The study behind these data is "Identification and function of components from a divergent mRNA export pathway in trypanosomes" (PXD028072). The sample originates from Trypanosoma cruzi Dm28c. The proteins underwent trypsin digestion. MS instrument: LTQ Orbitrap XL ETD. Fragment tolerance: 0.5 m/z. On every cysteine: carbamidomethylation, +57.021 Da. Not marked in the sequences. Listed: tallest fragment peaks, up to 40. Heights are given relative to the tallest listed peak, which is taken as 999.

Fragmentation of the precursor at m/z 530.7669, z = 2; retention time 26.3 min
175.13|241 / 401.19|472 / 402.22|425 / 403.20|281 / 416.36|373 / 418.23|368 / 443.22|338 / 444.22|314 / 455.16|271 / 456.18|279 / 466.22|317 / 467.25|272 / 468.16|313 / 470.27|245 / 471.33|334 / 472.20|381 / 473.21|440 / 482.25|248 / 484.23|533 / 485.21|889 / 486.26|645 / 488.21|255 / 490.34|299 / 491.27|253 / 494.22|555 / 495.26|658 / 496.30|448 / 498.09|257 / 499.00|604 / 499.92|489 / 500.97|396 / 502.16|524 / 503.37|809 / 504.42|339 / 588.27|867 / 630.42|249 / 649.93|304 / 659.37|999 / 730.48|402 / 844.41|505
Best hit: TDNAAAVEAAK (confident)
Formula: C43H73N13O18; Monoisotopic mass: 1059.5197 Da; Precursor mass error: -0.4 ppm; Backbone bonds with an ion: 5 of 10; Protein's organism: Trypanosoma cruzi; Observed mass: 1059.519 Da
Interpreted peaks: 418.23: y4, 455.16: b5-H2O, 456.18: b5-NH3, 473.21: b5, 588.27: y6, 659.37: y7, 730.48: y8, 844.41: y9